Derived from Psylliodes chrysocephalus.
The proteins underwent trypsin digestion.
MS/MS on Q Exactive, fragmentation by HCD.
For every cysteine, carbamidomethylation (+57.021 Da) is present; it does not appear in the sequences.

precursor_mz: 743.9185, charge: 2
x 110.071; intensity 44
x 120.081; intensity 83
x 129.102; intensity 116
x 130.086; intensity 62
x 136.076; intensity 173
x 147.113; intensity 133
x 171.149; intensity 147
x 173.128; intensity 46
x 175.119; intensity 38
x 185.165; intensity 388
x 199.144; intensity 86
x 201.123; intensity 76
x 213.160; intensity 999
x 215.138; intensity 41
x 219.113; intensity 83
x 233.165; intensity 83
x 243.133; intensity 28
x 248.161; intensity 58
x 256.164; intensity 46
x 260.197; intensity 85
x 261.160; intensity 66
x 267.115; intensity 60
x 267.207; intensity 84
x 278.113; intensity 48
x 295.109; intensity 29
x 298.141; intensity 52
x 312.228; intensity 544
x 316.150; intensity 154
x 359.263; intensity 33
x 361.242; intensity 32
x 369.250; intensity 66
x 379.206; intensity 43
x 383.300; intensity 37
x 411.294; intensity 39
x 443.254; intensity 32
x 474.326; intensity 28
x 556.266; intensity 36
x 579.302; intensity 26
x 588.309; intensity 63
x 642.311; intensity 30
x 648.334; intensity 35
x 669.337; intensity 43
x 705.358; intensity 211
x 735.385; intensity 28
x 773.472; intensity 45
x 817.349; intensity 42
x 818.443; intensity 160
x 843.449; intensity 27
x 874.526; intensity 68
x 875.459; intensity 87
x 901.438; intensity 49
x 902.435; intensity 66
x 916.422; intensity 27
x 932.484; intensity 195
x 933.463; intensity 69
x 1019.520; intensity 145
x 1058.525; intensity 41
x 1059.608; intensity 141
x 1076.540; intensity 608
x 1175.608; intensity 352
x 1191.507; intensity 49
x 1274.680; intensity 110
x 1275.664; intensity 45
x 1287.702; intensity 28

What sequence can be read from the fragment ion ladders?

From precursor m/z 743.9185 and charge 2+, the neutral mass comes to 1485.822 Da.

y ions, from the C-terminus, starting at water plus a proton (19.018):
y1 147.113: +128.095 = K
y2 260.197: +113.084 = L/I
y3 359.263: +99.066 = V
y5 648.334: +289.071 = a gap (could be C(+57.02) + E, in either order)
y6 705.358: +57.024 = G
y7 818.443: +113.085 = L/I
y8 875.459: +57.016 = G
y9 932.484: +57.025 = G
y10 1019.520: +87.036 = S
y11 1076.540: +57.020 = G
y12 1175.608: +99.068 = V
y13 1274.680: +99.072 = V
Mass difference, last y ion to MH+: 212.15 = a gap (could be L/I + V, in either order)

b ladder (N-terminus first), start = proton (1.007):
b2 213.160: +212.153 = a gap (could be L/I + V, in either order)
b3 312.228: +99.068 = V
b4 411.294: +99.066 = V

These steps get as far as (212.153 Da)VVGSGGLG(289.071 Da)VLK, leaving the gaps open. Each L may be isoleucine.

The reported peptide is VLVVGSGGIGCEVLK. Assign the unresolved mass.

The gap of 212.153 is VL, calculated 212.152.
The gap of 289.071 is C[Carbamidomethyl]E, calculated 289.073.
Calculated mass 1485.823 Da; observed 1485.822 Da.

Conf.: near certain
Fragment matches: 213.160 b2, 1076.540 y11, 312.228 b3, 185.165 a2, 1175.608 y12, 705.358 y6, 932.484 y9, 818.443 y7, 171.149 int(VV-CO), 1019.520 y10, 147.113 y1, 129.102 y1-H2O, 1274.680 y13, 875.459 y8, 199.144 int(VV), 260.197 y2, 369.250 int(LVVG), 588.309 y12++, 130.086 y1-NH3, 256.164 int(VVG), 1058.525 y11-H2O, 411.294 b4, 383.300 a4, 648.334 y5, 359.263 y3, 579.302 y12-H2O++
Likely interfering peptide: LSDLGQTGEILITK, 2+, precursor 744.42. Ions: 201.123 b2, 248.161 y2, 316.150 b3, 361.242 y3, 474.326 y4, 773.472 y7, 874.526 y8, 1059.608 y10